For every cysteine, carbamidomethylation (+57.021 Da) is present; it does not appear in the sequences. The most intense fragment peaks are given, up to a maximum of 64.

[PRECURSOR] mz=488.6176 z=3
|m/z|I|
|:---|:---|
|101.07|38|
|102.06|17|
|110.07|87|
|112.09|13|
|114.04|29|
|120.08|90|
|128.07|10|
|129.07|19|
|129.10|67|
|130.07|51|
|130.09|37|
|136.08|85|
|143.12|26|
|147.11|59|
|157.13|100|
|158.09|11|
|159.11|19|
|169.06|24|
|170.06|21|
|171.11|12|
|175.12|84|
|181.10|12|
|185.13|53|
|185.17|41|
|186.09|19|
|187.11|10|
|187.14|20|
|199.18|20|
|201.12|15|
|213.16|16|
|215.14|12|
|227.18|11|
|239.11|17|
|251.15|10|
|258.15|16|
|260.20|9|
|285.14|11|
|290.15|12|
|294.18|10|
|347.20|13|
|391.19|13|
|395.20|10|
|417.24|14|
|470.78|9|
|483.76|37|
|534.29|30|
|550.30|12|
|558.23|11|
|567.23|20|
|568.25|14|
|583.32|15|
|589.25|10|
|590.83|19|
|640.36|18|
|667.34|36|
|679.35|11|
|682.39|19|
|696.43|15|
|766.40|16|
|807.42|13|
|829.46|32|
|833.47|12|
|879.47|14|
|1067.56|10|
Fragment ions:
147.11	y1 +K
347.20	y3 +AE
583.32	y5 +HV
682.39	y6 +V
829.46	y7 +F
483.76	y8 2+ +H
1067.56	y9 +T
534.29	y9 2+
590.83	y10 2+ +I
640.36	y11 2+ +V
185.13	b2 +AL
129.10	y1-H2O
130.09	y1-NH3
258.15	y2-H2O
157.13	a2
143.12	internal VA-CO
171.11	internal VA
185.17	internal LV-CO
187.14	internal IT-CO
213.16	internal LV
215.14	internal IT
239.11	internal TH
285.14	internal HF
102.06	Imm-E
110.07	Imm-H
120.08	Imm-F
Suggested sequence: ALVITHFVHVAEK
How sure: almost certain, 99%
Monoisotopic mass: 1462.8296 Da
Share of listed intensity explained: 53%
Bond coverage: 9 of 12
Protein: RAS guanyl-releasing protein 2 (RASGRP2, Q7LDG7)
Location: 221-233
Residues the ladder does not order: A1-L2, H9-V10, A11-E12

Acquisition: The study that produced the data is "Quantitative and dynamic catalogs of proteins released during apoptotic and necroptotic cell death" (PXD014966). Biological source: Homo sapiens. Urea denaturation and sonication, DTT reduction, iodoacetamide alkylation, LysC/trypsin overnight digestion, C18 StageTip cleanup; label-free LC-MS/MS on Orbitrap instruments. Recorded for this sample: time: 1 h; method: label-free. Protease: trypsin. Fragmented using HCD.